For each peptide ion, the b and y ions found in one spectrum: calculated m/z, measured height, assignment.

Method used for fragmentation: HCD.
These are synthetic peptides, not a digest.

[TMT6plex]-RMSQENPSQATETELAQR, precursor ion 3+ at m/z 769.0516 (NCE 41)
BEGIN PEAKS
m/z=175.119; rel=480; assignment=y1+
m/z=193.639; rel=90; assignment=b1++
m/z=302.676; rel=40; assignment=b3++
m/z=303.178; rel=110; assignment=y2+
m/z=366.705; rel=120; assignment=b4++
m/z=374.215; rel=150; assignment=y3+
m/z=386.271; rel=100; assignment=b1+
m/z=431.226; rel=410; assignment=b5++
m/z=474.243; rel=210; assignment=y8++
m/z=487.299; rel=380; assignment=y4+
m/z=488.248; rel=999; assignment=b6++
m/z=536.774; rel=340; assignment=b7++
m/z=580.290; rel=210; assignment=b8++
m/z=604.344; rel=120; assignment=b3+
m/z=616.341; rel=130; assignment=y5+
m/z=644.319; rel=210; assignment=b9++
m/z=679.838; rel=90; assignment=b10++
m/z=717.389; rel=390; assignment=y6+
m/z=732.402; rel=50; assignment=b4+
m/z=845.407; rel=50; assignment=b13++
m/z=846.432; rel=270; assignment=y7+
m/z=861.445; rel=230; assignment=b5+
m/z=947.479; rel=450; assignment=y8+
m/z=975.488; rel=410; assignment=b6+
m/z=1018.516; rel=350; assignment=y9+
m/z=1146.575; rel=170; assignment=y10+
m/z=1233.607; rel=110; assignment=y11+
m/z=1330.660; rel=90; assignment=y12+
END PEAKS

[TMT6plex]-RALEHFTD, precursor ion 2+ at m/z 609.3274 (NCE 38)
BEGIN PEAKS
m/z=235.092; rel=100; assignment=y2+
m/z=350.221; rel=360; assignment=b4++
m/z=382.161; rel=30; assignment=y3+
m/z=386.271; rel=50; assignment=b1+
m/z=418.751; rel=999; assignment=b5++
m/z=492.285; rel=390; assignment=b6++
m/z=519.220; rel=50; assignment=y4+
m/z=542.809; rel=100; assignment=b7++
m/z=570.393; rel=40; assignment=b3+
m/z=699.435; rel=290; assignment=b4+
m/z=836.494; rel=190; assignment=b5+
END PEAKS

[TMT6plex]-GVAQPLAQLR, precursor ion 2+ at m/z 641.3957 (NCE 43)
BEGIN PEAKS
m/z=175.119; rel=440; assignment=y1+
m/z=287.192; rel=330; assignment=b1+
m/z=288.203; rel=80; assignment=y2+
m/z=386.260; rel=300; assignment=b2+
m/z=416.262; rel=50; assignment=y3+
m/z=457.297; rel=440; assignment=b3+
m/z=487.299; rel=70; assignment=y4+
m/z=585.356; rel=999; assignment=b4+
m/z=600.383; rel=30; assignment=y5+
m/z=682.409; rel=40; assignment=b5+
m/z=697.436; rel=230; assignment=y6+
m/z=795.493; rel=140; assignment=b6+
m/z=825.494; rel=40; assignment=y7+
m/z=866.530; rel=110; assignment=b7+
m/z=896.531; rel=130; assignment=y8+
m/z=994.588; rel=30; assignment=b8+
m/z=995.600; rel=60; assignment=y9+
END PEAKS

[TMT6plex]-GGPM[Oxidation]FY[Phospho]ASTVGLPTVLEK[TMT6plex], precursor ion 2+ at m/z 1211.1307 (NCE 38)
BEGIN PEAKS
m/z=287.192; rel=270; assignment=b1+
m/z=344.213; rel=410; assignment=b2+
m/z=376.276; rel=849; assignment=y1+
m/z=441.266; rel=60; assignment=b3+
m/z=505.318; rel=470; assignment=y2+
m/z=588.301; rel=110; assignment=b4+
m/z=618.402; rel=490; assignment=y3+
m/z=717.471; rel=150; assignment=y4+
m/z=735.370; rel=80; assignment=b5+
m/z=818.518; rel=40; assignment=y5+
m/z=915.571; rel=999; assignment=y6+
m/z=978.399; rel=40; assignment=b6+
m/z=1028.655; rel=90; assignment=y7+
m/z=1049.437; rel=30; assignment=b7+
m/z=1085.677; rel=300; assignment=y8+
m/z=1136.469; rel=20; assignment=b8+
m/z=1184.745; rel=100; assignment=y9+
m/z=1285.793; rel=60; assignment=y10+
m/z=1336.585; rel=20; assignment=b10+
m/z=1372.825; rel=70; assignment=y11+
m/z=1393.606; rel=40; assignment=b11+
m/z=1506.690; rel=30; assignment=b12+
END PEAKS

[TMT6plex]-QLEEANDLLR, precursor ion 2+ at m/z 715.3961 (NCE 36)
BEGIN PEAKS
m/z=175.119; rel=659; assignment=y1+
m/z=288.203; rel=80; assignment=y2+
m/z=358.229; rel=539; assignment=b1+
m/z=401.287; rel=889; assignment=y3+
m/z=471.313; rel=270; assignment=b2+
m/z=516.314; rel=50; assignment=y4+
m/z=600.355; rel=360; assignment=b3+
m/z=630.357; rel=30; assignment=y5+
m/z=701.394; rel=350; assignment=y6+
m/z=729.398; rel=380; assignment=b4+
m/z=800.435; rel=220; assignment=b5+
m/z=830.437; rel=200; assignment=y7+
m/z=914.478; rel=100; assignment=b6+
m/z=959.479; rel=240; assignment=y8+
m/z=1029.505; rel=999; assignment=b7+
m/z=1072.563; rel=450; assignment=y9+
m/z=1142.589; rel=240; assignment=b8+
m/z=1255.673; rel=180; assignment=b9+
END PEAKS

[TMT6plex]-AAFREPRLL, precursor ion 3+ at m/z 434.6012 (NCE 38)
BEGIN PEAKS
m/z=132.102; rel=140; assignment=y1+
m/z=245.186; rel=60; assignment=y2+
m/z=249.674; rel=30; assignment=y4++
m/z=301.207; rel=290; assignment=b1+
m/z=338.211; rel=420; assignment=b4++
m/z=372.244; rel=789; assignment=b2+
m/z=392.245; rel=10; assignment=y6++
m/z=401.287; rel=50; assignment=y3+
m/z=402.732; rel=470; assignment=b5++
m/z=451.258; rel=130; assignment=b6++
m/z=465.780; rel=20; assignment=y7++
m/z=498.340; rel=999; assignment=y4+
m/z=501.298; rel=60; assignment=y8++
m/z=519.313; rel=270; assignment=b3+
m/z=529.309; rel=20; assignment=b7++
m/z=627.382; rel=140; assignment=y5+
END PEAKS

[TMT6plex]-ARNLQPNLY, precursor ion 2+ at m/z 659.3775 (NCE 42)
BEGIN PEAKS
m/z=182.081; rel=168; assignment=y1+
m/z=295.165; rel=53; assignment=y2+
m/z=301.207; rel=95; assignment=b1+
m/z=342.721; rel=179; assignment=b4++
m/z=406.751; rel=831; assignment=b5++
m/z=455.277; rel=442; assignment=b6++
m/z=457.308; rel=137; assignment=b2+
m/z=506.261; rel=42; assignment=y4+
m/z=512.298; rel=999; assignment=b7++
m/z=568.841; rel=42; assignment=b8++
m/z=571.351; rel=200; assignment=b3+
m/z=684.435; rel=484; assignment=b4+
m/z=812.494; rel=736; assignment=b5+
m/z=909.547; rel=32; assignment=b6+
m/z=1023.590; rel=421; assignment=b7+
END PEAKS

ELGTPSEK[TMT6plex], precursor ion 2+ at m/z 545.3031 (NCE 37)
BEGIN PEAKS
m/z=243.134; rel=90; assignment=b2+
m/z=300.155; rel=70; assignment=b3+
m/z=345.205; rel=350; assignment=y4++
m/z=376.276; rel=160; assignment=y1+
m/z=395.729; rel=20; assignment=y5++
m/z=505.318; rel=180; assignment=y2+
m/z=592.350; rel=290; assignment=y3+
m/z=689.403; rel=999; assignment=y4+
m/z=790.451; rel=20; assignment=y5+
m/z=847.472; rel=120; assignment=y6+
END PEAKS

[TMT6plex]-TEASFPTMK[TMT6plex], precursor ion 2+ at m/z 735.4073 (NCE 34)
BEGIN PEAKS
m/z=331.218; rel=240; assignment=b1+
m/z=353.212; rel=20; assignment=y4++
m/z=376.276; rel=450; assignment=y1+
m/z=460.260; rel=500; assignment=b2+
m/z=507.316; rel=190; assignment=y2+
m/z=531.298; rel=350; assignment=b3+
m/z=608.364; rel=80; assignment=y3+
m/z=618.330; rel=569; assignment=b4+
m/z=705.417; rel=999; assignment=y4+
m/z=765.398; rel=430; assignment=b5+
m/z=852.485; rel=170; assignment=y5+
m/z=862.451; rel=20; assignment=b6+
m/z=939.517; rel=120; assignment=y6+
m/z=963.498; rel=60; assignment=b7+
m/z=1010.554; rel=90; assignment=y7+
m/z=1094.539; rel=30; assignment=b8+
m/z=1139.597; rel=60; assignment=y8+
END PEAKS

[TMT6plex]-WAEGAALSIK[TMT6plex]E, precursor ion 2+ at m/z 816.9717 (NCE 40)
BEGIN PEAKS
m/z=416.250; rel=999; assignment=b1+
m/z=445.281; rel=210; assignment=y6++
m/z=487.287; rel=609; assignment=b2+
m/z=505.318; rel=669; assignment=y2+
m/z=616.329; rel=529; assignment=b3+
m/z=618.402; rel=350; assignment=y3+
m/z=673.351; rel=490; assignment=b4+
m/z=705.434; rel=569; assignment=y4+
m/z=744.388; rel=659; assignment=b5+
m/z=815.425; rel=889; assignment=b6+
m/z=818.518; rel=270; assignment=y5+
m/z=889.556; rel=160; assignment=y6+
m/z=928.509; rel=460; assignment=b7+
m/z=960.593; rel=160; assignment=y7+
m/z=1015.541; rel=370; assignment=b8+
m/z=1017.614; rel=230; assignment=y8+
END PEAKS

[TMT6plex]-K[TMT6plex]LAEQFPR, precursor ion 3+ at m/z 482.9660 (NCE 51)
BEGIN PEAKS
m/z=175.119; rel=999; assignment=y1+
m/z=210.124; rel=86; assignment=y3++
m/z=272.172; rel=775; assignment=y2+
m/z=294.218; rel=775; assignment=b1++
m/z=350.760; rel=792; assignment=b2++
m/z=386.278; rel=947; assignment=b3++
m/z=419.240; rel=190; assignment=y3+
m/z=450.800; rel=637; assignment=b4++
m/z=514.829; rel=86; assignment=b5++
m/z=547.299; rel=379; assignment=y4+
m/z=587.428; rel=293; assignment=b1+
m/z=676.341; rel=103; assignment=y5+
m/z=700.512; rel=121; assignment=b2+
m/z=747.378; rel=155; assignment=y6+
m/z=771.549; rel=103; assignment=b3+
m/z=860.462; rel=138; assignment=y7+
m/z=900.592; rel=69; assignment=b4+
END PEAKS

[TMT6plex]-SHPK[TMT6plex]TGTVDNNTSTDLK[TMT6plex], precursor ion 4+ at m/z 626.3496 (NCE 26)
BEGIN PEAKS
m/z=353.221; rel=154; assignment=y4++
m/z=376.276; rel=653; assignment=y1+
m/z=396.737; rel=38; assignment=y5++
m/z=447.261; rel=38; assignment=y6++
m/z=454.261; rel=77; assignment=b2+
m/z=454.790; rel=77; assignment=b4++
m/z=461.266; rel=77; assignment=b9+++
m/z=489.360; rel=500; assignment=y2+
m/z=499.280; rel=154; assignment=b10+++
m/z=537.295; rel=653; assignment=b11+++
m/z=570.977; rel=999; assignment=b12+++
m/z=584.348; rel=38; assignment=b7++
m/z=599.988; rel=269; assignment=b13+++
m/z=604.387; rel=538; assignment=y3+
m/z=633.671; rel=77; assignment=b14+++
m/z=633.882; rel=38; assignment=b8++
m/z=672.013; rel=730; assignment=b15+++
m/z=691.396; rel=192; assignment=b9++
m/z=705.434; rel=615; assignment=y4+
m/z=709.708; rel=115; assignment=b16+++
m/z=748.417; rel=154; assignment=b10++
m/z=792.466; rel=577; assignment=y5+
m/z=805.439; rel=346; assignment=b11++
m/z=855.962; rel=230; assignment=b12++
m/z=893.514; rel=77; assignment=y6+
m/z=899.478; rel=154; assignment=b13++
m/z=1007.516; rel=77; assignment=b15++
END PEAKS

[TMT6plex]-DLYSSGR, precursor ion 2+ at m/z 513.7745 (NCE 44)
BEGIN PEAKS
m/z=175.119; rel=619; assignment=y1+
m/z=232.140; rel=110; assignment=y2+
m/z=319.172; rel=120; assignment=y3+
m/z=345.197; rel=999; assignment=b1+
m/z=406.204; rel=160; assignment=y4+
m/z=458.281; rel=789; assignment=b2+
m/z=569.268; rel=150; assignment=y5+
m/z=621.345; rel=370; assignment=b3+
m/z=682.352; rel=669; assignment=y6+
m/z=708.377; rel=170; assignment=b4+
m/z=795.409; rel=50; assignment=b5+
END PEAKS